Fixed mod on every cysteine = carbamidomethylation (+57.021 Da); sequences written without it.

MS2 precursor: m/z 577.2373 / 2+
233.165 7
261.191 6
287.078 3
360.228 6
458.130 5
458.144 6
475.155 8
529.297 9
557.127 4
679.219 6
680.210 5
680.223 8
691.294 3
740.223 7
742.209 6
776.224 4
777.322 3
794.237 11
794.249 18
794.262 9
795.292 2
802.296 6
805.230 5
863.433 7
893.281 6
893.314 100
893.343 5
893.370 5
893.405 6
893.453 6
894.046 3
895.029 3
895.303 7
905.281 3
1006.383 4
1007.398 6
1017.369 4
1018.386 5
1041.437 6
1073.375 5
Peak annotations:
233.17  a2
360.23  b3
458.13  int. VDY[+79.9663]
679.22  y4
776.22  y5-H2O
794.24  y5
893.31  y6
1006.38  y7
Assignment: FIVDY[+79.9663]CEK, 0.99
Modified residues: phosphorylation on Y5
Precursor error: +3.3 ppm
Matched intensity: 44%
Cleavages seen: 4 of 7
Organism: Homo sapiens
Residues the ladder does not order: Y5-K8

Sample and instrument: The sample originates from Homo sapiens. Sample conditions: strain: HEK293T; material: cell lysate; extract: TiO2 phosphopeptide enrichment. The peptides come from proteins digested with trypsin.